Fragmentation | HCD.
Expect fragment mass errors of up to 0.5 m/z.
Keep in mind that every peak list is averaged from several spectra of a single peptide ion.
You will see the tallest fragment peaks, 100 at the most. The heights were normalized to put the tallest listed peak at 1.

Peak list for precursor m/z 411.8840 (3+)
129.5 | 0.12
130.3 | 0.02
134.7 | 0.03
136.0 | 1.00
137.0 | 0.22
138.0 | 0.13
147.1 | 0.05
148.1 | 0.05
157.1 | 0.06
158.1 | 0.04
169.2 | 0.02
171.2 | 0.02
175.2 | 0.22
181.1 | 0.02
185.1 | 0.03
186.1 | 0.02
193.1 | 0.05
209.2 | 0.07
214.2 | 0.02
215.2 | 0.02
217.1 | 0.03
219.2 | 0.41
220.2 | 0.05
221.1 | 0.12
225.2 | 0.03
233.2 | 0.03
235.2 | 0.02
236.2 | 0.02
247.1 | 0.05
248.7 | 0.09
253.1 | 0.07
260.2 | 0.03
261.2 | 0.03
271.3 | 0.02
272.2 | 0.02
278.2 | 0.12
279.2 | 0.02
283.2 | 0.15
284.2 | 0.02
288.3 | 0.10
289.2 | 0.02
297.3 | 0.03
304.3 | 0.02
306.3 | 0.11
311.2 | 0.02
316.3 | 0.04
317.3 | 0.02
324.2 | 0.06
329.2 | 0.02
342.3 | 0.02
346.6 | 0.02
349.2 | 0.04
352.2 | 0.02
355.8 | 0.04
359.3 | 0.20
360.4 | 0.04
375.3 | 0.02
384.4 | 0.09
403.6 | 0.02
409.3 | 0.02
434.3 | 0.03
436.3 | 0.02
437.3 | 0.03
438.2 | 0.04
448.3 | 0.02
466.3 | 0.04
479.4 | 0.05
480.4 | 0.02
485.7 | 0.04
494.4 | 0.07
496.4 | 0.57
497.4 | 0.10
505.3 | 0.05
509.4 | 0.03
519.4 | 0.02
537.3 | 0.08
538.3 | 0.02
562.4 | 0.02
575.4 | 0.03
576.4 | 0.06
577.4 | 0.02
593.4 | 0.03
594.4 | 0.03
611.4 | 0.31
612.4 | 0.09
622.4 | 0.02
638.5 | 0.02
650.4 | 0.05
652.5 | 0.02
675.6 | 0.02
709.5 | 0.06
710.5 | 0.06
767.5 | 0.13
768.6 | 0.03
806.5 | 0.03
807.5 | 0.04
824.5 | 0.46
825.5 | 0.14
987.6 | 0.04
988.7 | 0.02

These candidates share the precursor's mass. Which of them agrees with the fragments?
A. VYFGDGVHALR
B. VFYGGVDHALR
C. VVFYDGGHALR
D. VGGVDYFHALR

B; VFYGGVDHALR.

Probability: 99%
Fragment annotation:
136.0: Imm-Y
496.4: y4
824.5: y8
219.2: a2
611.4: y5
175.2: y1
359.3: y3
825.5: y8 isotope
767.5: y7
306.3: y5^2+
288.3: y2
497.4: y4 isotope
248.7: y4^2+
384.4: y7^2+
612.4: y5 isotope
494.4: y9^2+
247.1: b2
479.4: y4-17
355.8: y6^2+
987.6: y9
438.2: b8^2+
360.4: y3 isotope
768.6: y7 isotope
988.7: y9 isotope